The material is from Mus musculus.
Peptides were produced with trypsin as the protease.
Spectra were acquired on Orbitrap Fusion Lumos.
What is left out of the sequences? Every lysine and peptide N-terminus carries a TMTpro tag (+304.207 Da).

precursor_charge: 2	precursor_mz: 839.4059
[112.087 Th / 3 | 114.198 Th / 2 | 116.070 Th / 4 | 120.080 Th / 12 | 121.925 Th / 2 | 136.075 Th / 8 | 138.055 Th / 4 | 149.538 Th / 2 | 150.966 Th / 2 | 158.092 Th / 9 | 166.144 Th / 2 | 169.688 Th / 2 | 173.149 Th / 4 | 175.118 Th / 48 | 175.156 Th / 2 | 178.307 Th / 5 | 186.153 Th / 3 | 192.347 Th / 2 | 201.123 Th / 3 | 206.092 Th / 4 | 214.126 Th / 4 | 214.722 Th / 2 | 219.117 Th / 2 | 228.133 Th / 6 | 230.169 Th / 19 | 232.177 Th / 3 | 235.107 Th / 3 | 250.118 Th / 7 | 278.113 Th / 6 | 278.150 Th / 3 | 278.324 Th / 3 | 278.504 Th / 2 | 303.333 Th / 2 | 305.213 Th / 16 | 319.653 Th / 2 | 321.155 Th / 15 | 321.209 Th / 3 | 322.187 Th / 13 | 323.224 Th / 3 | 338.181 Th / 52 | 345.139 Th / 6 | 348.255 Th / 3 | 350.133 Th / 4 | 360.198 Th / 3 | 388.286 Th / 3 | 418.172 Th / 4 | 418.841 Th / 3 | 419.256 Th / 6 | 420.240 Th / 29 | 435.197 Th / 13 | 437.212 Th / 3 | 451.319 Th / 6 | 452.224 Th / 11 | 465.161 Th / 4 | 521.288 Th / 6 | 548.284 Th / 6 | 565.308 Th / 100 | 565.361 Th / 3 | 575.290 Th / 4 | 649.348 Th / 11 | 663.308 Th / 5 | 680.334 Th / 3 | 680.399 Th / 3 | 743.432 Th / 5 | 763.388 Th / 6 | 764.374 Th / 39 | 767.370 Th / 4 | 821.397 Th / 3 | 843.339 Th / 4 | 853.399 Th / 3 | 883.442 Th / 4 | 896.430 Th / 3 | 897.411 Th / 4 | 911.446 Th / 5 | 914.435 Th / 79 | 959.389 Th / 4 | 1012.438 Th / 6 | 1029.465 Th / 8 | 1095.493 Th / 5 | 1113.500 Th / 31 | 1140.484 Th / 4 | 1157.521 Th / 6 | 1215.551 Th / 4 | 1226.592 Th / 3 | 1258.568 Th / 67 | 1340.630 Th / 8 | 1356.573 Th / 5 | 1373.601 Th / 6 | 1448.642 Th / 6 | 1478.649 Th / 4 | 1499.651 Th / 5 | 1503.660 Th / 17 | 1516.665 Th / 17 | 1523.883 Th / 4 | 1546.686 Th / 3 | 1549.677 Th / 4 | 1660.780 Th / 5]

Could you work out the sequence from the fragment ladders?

From precursor m/z 839.4059 and charge 2+, the neutral mass comes to 1676.797 Da.

y series | from C-terminus | start H2O + H+ (19.018):
y1 175.118: +156.100 = R
y2 338.181: +163.063 = Y
y3 452.224: +114.043 = N
y4 565.308: +113.084 = L/I
y5 680.334: +115.026 = D
y6 767.370: +87.036 = S
y7 914.435: +147.065 = F
y8 1029.465: +115.030 = D
y9 1157.521: +128.056 = Q
y10 1258.568: +101.047 = T
From: last y ion; to: whole peptide (MH+); difference: 419.24 = tentatively D, after taking off the terminal +304.21

b fragments, read from the N-terminus, starting with one proton (1.007):
b1 420.240: +419.233 = tentatively D, after taking off the terminal +304.21
b2 521.288: +101.048 = T
b3 649.348: +128.060 = Q
b4 764.374: +115.026 = D
b5 911.446: +147.072 = F
b7 1113.500: +202.054 = a gap that may be D + S (this step gives no order)
b8 1226.592: +113.092 = L/I
b9 1340.630: +114.038 = N
Between the last b ion and the whole peptide (MH+ - H2O): 319.16 = a gap that may be R + Y (this step gives no order)

Result: [419.233]TQDFSDLNYR, incomplete where a mass is shown. I and L are not distinguished.

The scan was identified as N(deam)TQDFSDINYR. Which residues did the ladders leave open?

419.233 = (tmtpro)-N(deam) (calculated 419.234)
The whole peptide comes to 1676.797 Da, against 1676.797 measured.

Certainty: almost certain
Annotation:
  112.087 immonium R-17
  120.080 immonium F
  136.075 immonium Y
  158.092 y1-17
  175.118 y1
  228.133 internal IN
  235.107 internal FS
  250.118 internal NY-28
  278.113 internal NY
  305.213 whole tag
  321.155 y2-17
  338.181 y2
  345.139 internal TQD
  350.133 internal DFS
  420.240 b1
  435.197 y3-17
  452.224 y3
  465.161 internal DFSD
  521.288 b2
  548.284 y4-17
  565.308 y4
  649.348 b3
  663.308 y5-17
  680.334 y5
  764.374 b4
  767.370 y6
  883.442 a5
  896.430 y7-18
  897.411 y7-17
  911.446 b5
  914.435 y7
  1012.438 y8-17
  1029.465 y8
  1095.493 b7-18
  1113.500 b7
  1140.484 y9-17
  1157.521 y9
  1226.592 b8
  1258.568 y10
  1340.630 b9